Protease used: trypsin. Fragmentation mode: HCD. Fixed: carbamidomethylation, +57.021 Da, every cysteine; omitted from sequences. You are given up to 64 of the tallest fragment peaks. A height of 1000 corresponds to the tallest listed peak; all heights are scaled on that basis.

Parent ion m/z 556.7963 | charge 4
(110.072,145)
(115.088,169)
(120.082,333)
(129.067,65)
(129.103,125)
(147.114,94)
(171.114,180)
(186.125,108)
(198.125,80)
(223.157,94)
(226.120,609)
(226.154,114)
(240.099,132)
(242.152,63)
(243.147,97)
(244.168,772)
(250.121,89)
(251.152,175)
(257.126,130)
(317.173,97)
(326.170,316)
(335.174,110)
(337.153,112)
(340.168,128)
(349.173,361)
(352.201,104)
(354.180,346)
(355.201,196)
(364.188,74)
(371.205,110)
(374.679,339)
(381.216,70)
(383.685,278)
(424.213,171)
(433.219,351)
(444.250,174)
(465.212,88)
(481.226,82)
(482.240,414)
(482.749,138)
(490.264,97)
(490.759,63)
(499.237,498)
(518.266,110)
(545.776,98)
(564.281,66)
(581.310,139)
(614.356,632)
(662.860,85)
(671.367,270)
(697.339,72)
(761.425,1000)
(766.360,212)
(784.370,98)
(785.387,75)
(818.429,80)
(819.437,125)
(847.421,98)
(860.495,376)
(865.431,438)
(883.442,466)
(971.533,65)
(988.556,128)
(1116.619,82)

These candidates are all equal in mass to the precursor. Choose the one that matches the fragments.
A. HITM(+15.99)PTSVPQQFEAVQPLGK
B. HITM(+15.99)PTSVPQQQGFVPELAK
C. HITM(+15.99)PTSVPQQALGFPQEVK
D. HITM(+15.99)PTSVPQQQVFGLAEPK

HITM(+15.99)PTSVPQQQVFGLAEPK, listed as D. Compare the matched b and y ions: 12 for A, 13 for B, 12 for C and 18 for D.

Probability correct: 99%
Peak labels: 147.114 y1 | 244.168 y2 | 444.250 y4 | 614.356 y6 | 761.425 y7 | 381.216 y7^2 | 860.495 y8 | 988.556 y9 | 1116.619 y10 | 671.367 y12^2 | 251.152 b2 | 352.201 b3 | 499.237 b4 | 250.121 b4^2 | 697.339 b6 | 349.173 b6^2 | 784.370 b7 | 883.442 b8 | 129.103 y1-H2O | 355.201 y3-H2O | 971.533 y9-NH3 | 662.860 y12-NH3^2 | 481.226 b4-H2O | 340.168 b6-H2O^2 | 766.360 b7-H2O | 383.685 b7-H2O^2 | 819.437 b8-CH4SO | 865.431 b8-H2O | 433.219 b8-H2O^2 | 545.776 b10-H2O^2 | 223.157 a2 | 171.114 int. GL | 198.125 int. PQ-CO | 226.120 int. PQ | 242.152 int. GLA | 257.126 int. QQ | 354.180 int. PQQ | 482.240 int. PQQQ | 581.310 int. PQQQV | 110.072 immonium H | 120.082 immonium F